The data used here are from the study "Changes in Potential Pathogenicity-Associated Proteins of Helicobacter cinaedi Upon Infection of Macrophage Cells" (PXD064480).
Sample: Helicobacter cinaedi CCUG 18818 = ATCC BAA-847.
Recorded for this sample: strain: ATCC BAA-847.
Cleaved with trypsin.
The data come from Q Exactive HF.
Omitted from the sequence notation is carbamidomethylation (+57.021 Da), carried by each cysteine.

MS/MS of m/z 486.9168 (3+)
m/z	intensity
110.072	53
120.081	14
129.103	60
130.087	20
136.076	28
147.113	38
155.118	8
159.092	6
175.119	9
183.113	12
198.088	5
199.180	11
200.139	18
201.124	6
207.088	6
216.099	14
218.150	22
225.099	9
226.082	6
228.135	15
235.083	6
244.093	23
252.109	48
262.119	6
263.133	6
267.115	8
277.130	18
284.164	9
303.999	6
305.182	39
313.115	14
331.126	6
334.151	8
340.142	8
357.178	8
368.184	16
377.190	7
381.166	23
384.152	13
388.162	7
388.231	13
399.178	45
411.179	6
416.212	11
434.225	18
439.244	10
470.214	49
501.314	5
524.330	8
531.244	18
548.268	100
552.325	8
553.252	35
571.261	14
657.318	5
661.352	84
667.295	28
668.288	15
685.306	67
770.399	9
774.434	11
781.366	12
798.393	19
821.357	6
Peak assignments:
y5	548.268
y6	661.352
b6	685.306
y1-H2O	129.103
immonium H	110.072
b4	470.214
b2	252.109
b3	399.178
y3	305.182
y1	147.113
b5-H2O	553.252
b6-H2O	667.295
internal NE	244.093
b3-H2O	381.166
y2	218.150
y1-NH3	130.087
b7	798.393
b5-H2O^2+	277.130
y5-NH3	531.244
y2-H2O	200.139
y4	434.225
internal NI	228.135
internal NES-H2O	313.115
internal TN	216.099
immonium F	120.081
b5	571.261
b7-NH3	781.366
y7	774.434
y4-H2O	416.212
a7	770.399
b6-H2O^2+	334.151
internal INE	357.178
internal NF	262.119
b2-NH3	235.083
y2-NH3	201.124
internal NE-H2O	226.082
internal NES	331.126
internal TN-H2O	198.088
Putative IDs:
* HNFATNIINESAK (0.99)
Molecular formula: C63H99N19O21
From protein: Dihydroxy-acid dehydratase (ilvD, A0AAI8QGD6)
Location: 399-411
Organism: Helicobacter cinaedi
Precursor neutral mass: 1457.729 Da
Residues whose order the peaks leave open: H1-N2